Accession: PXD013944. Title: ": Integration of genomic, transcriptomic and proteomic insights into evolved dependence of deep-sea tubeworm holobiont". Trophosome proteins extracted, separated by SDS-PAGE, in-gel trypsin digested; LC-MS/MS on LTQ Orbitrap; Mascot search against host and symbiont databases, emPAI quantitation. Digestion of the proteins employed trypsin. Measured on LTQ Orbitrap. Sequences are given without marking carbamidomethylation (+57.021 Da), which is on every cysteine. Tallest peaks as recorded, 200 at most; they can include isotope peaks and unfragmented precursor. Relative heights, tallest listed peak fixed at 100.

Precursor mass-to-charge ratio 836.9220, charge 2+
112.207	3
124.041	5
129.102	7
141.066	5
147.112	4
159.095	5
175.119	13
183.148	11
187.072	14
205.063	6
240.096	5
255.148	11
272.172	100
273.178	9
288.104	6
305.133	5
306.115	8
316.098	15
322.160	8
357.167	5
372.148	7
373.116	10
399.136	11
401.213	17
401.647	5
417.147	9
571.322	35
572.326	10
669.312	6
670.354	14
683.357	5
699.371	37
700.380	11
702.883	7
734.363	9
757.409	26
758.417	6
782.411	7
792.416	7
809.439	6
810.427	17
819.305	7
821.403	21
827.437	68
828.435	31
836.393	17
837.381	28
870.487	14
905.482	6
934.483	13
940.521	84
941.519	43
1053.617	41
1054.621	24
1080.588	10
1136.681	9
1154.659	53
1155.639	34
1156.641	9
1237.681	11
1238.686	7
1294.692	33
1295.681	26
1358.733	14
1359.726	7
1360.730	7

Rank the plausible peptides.
1) GEQGM[+15.9949]TLLQQGLEPR | secure

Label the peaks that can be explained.
* 175.12 = y1
* 187.07 = b2
* 205.06 = internal GM[+15.9949]
* 255.15 = y2-NH3
* 272.17 = y2
* 273.18 = y2 isotope
* 372.15 = b4
* 401.21 = y3
* 571.32 = y5
* 572.33 = y5 isotope
* 699.37 = y6
* 700.38 = y6 isotope
* 809.44 = y7-H2O
* 810.43 = y7-NH3
* 827.44 = y7
* 828.44 = y7 isotope
* 940.52 = y8
* 941.52 = y8 isotope
* 1053.62 = y9
* 1054.62 = y9 isotope
* 1154.66 = y10
* 1237.68 = y11-CH4SO
* 1238.69 = y11-CH4SO isotope
* 1358.73 = y12
* 1359.73 = y12 isotope
* 1360.73 = y12 2nd isotope

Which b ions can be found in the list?
b2 and b4.

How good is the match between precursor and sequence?
Calculation gives m/z 836.9198, hence an error of +2.6 ppm.